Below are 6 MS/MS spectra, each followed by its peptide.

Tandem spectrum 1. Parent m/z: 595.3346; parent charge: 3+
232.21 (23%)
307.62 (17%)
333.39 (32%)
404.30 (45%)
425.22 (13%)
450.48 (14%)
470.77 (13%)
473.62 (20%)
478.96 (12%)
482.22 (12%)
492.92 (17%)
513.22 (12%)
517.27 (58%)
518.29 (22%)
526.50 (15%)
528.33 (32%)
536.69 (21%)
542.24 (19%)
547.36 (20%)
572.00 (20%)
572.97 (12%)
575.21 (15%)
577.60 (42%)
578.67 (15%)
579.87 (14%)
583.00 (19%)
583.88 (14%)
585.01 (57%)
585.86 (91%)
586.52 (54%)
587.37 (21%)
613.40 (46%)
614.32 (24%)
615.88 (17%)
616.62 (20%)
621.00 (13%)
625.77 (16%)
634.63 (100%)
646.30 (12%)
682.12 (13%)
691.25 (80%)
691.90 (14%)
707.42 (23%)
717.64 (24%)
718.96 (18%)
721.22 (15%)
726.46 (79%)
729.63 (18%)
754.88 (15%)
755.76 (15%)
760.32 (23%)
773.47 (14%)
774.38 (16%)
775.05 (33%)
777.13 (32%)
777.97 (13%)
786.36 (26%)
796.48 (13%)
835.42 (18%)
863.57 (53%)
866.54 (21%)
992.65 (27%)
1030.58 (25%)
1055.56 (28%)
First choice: VLQQSADIEAIVIATGR
Match confidence: 90%
Share of listed intensity explained: 40% | Order taken from the database: V1-E9, G16-R17
Annotated peaks:
mz,ion
634.63,b12^2+
691.25,b13^2+
726.46,b14^2+
517.27,y5
585.01,b11^2+
404.30,y4
333.39,y3
528.33,b10^2+
777.13,b15^2+
1055.56,b10
717.64,b14-18^2+
232.21,y2
518.29,y5 iso1
729.63,y7
492.92,b9^2+
796.48,b16-18^2+
682.12,b13-18^2+

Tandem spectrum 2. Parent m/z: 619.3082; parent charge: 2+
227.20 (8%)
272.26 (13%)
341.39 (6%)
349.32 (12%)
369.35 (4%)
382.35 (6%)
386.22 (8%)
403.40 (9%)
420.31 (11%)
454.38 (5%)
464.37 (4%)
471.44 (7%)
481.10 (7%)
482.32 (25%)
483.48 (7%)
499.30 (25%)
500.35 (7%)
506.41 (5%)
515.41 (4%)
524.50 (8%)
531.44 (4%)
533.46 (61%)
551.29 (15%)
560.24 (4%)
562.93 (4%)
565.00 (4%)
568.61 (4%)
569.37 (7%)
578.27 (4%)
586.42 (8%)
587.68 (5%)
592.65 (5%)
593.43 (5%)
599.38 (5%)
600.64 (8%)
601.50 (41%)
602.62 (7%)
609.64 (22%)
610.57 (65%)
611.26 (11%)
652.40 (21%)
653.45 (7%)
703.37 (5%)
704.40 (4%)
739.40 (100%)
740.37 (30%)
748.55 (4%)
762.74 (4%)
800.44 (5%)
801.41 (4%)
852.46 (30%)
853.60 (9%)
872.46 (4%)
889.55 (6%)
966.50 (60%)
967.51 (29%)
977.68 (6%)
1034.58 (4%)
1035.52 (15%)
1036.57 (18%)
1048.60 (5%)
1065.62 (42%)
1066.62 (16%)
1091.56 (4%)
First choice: TAVNLSTMASDK
Match confidence: 99%
Share of listed intensity explained: 72% | Order taken from the database: T1-A2, S10-D11
Annotated peaks:
mz,ion
739.40,y7
610.57,parent-18^2+
533.46,y10^2+
966.50,y9
1065.62,y10
852.46,y8
740.37,y7 iso1
967.51,y9 iso1
482.32,b5-17
499.30,b5
652.40,y6
1066.62,y10 iso1
551.29,y5
272.26,b3
349.32,y3
420.31,y4
853.60,y8 iso1
586.42,b6
386.22,b4
471.44,a5
569.37,b6-17
653.45,y6 iso1
483.48,b5-17 iso1
500.35,b5 iso1
889.55,b9
800.44,b8-18
1048.60,y10-17
1091.56,b11
369.35,b4-17
872.46,b9-17

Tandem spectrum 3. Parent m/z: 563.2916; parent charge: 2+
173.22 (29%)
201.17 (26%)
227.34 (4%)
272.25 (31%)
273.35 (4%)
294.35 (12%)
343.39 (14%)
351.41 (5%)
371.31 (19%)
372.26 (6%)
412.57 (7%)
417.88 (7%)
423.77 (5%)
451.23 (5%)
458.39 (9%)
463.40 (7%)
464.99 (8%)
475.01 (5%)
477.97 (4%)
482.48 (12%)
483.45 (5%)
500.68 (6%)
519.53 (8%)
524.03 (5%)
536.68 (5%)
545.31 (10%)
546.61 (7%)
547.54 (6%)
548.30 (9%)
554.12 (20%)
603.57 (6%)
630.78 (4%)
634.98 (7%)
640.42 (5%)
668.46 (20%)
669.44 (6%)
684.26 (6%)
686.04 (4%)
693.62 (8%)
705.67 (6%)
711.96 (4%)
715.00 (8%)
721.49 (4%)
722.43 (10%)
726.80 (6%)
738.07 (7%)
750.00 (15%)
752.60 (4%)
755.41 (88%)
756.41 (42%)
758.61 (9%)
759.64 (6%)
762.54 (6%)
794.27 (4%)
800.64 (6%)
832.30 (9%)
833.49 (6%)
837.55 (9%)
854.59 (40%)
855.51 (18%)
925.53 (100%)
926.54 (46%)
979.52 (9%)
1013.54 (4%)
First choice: SLAVSWGMFK
Match confidence: 99%
Share of listed intensity explained: 67% | Order taken from the database: S1-L2, G7-M8
Annotated peaks:
mz,ion
925.53,y8
755.41,y6
926.54,y8 iso1
756.41,y6 iso1
854.59,y7
272.25,b3
173.22,a2
201.17,b2
668.46,y5
554.12,parent-18^2+
371.31,b4
855.51,y7 iso1
343.39,a4
482.48,y4
294.35,y2
458.39,b5
837.55,y7-17
979.52,b9
463.40,y8^2+
372.26,b4 iso1
669.44,y5 iso1

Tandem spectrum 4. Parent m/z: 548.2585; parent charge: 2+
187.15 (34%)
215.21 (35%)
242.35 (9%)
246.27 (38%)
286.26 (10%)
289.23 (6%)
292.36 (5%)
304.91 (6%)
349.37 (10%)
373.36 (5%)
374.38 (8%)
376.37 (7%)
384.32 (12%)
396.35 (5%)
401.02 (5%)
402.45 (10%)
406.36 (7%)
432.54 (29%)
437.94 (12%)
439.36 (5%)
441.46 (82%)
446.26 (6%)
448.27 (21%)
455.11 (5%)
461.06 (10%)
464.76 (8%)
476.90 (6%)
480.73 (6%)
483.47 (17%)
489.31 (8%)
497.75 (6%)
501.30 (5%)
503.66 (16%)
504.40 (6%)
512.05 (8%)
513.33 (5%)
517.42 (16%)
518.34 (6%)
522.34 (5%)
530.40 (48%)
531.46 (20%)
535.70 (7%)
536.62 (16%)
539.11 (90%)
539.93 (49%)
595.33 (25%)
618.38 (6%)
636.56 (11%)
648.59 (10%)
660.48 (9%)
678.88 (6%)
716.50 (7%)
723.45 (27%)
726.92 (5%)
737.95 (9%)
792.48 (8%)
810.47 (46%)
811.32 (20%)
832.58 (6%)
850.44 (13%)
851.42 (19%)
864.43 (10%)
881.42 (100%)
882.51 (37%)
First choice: TLASQM[+15.9949]SDAR
Match confidence: 99%
Share of listed intensity explained: 54% | Order taken from the database: T1-L2, S7-D8, A9-R10
Annotated peaks:
mz,ion
881.42,y8
539.11,parent-18^2+
441.46,y8^2+
810.47,y7
246.27,y2
882.51,y8 iso1
215.21,b2
187.15,a2
723.45,y6
595.33,y5
448.27,y4
811.32,y7 iso1
850.44,b8
286.26,b3
864.43,y8-17
373.36,b4
501.30,b5

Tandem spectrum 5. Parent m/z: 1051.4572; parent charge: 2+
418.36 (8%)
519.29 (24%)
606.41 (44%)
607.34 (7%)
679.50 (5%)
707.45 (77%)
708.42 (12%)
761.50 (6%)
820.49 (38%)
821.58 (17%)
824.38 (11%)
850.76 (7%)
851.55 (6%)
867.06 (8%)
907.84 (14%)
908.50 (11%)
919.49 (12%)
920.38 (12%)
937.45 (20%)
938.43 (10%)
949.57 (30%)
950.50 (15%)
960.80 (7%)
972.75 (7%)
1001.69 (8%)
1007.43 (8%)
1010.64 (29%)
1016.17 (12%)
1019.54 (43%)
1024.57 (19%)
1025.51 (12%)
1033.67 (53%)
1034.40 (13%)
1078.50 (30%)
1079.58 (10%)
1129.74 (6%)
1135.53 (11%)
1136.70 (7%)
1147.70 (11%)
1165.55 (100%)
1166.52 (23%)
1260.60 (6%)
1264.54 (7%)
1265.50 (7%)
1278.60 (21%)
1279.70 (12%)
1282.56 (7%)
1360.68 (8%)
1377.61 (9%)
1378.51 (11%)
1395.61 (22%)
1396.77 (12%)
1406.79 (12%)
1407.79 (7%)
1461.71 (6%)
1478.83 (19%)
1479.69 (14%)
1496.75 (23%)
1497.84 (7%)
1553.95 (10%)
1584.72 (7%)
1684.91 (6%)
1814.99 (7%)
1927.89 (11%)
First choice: ASENM[+15.9949]M[+15.9949]QLSEELTSTENR
Match confidence: 99%
Share of listed intensity explained: 71% | Order taken from the database: N4-M5, E16-N17
Annotated peaks:
mz,ion
1165.55,y10
707.45,y6
606.41,y5
820.49,y7
949.57,y8
1078.50,y9
519.29,y4
1496.75,b13
1166.52,y10 iso1
1395.61,b12
1278.60,y11
937.45,b8
1024.57,b9
821.58,y7 iso1
950.50,y8 iso1
1406.79,y12
1396.77,b12 iso1
919.49,b8-18
708.42,y6 iso1
1279.70,y11 iso1
1025.51,b9 iso1
1016.17,y17^2+
1135.53,b10-18
824.38,b7
1927.89,b17
1079.58,y9 iso1
938.43,b8 iso1
1553.95,y13
1377.61,b12-18
1007.43,b9-17
418.36,y3
1497.84,b13 iso1
607.34,y5 iso1
1265.50,b11-17
1814.99,y15
972.75,y16^2+
1264.54,b11-18
1282.56,b11
1136.70,b10-18 iso1
1407.79,y12 iso1
1684.91,b15
1260.60,y11-18

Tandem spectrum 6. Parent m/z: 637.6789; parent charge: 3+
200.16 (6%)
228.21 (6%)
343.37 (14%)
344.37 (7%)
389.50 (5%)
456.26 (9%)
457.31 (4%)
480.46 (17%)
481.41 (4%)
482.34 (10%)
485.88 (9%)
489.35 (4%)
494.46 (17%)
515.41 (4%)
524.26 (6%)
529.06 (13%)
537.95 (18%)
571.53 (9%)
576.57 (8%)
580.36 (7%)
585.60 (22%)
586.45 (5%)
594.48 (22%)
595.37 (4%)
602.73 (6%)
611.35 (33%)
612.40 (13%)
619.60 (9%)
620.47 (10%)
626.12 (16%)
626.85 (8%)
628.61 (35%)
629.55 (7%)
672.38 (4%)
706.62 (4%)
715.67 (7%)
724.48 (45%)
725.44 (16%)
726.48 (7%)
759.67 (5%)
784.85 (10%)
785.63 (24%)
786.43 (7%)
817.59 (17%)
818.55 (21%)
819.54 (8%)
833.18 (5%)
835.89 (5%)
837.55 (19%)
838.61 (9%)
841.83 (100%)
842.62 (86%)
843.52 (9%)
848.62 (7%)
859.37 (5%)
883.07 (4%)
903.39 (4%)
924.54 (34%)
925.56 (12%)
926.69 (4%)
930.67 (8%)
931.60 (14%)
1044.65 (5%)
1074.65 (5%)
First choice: IKELQNNFSILESFTK
Match confidence: 99%
Share of listed intensity explained: 34% | Order taken from the database: I1-F8, S13-T15
Annotated peaks:
mz,ion
724.48,y6
924.54,y8
611.35,y5
585.60,b10-18^2+
594.48,b10^2+ or b5-18
837.55,y7
537.95,b9^2+
494.46,b8^2+
725.44,y6 iso1
343.37,a3
529.06,b9-18^2+
925.56,y8 iso1
482.34,y4
838.61,y7 iso1
715.67,b12^2+
1074.65,b9
883.07,b15^2+

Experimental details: The study covers Bathymodiolus thermophilus and Bathymodiolus azoricus. Sample details: material: gill tissue. Peptides were generated by digestion with trypsin. Fragment masses are of low resolution, good to about 0.5 m/z.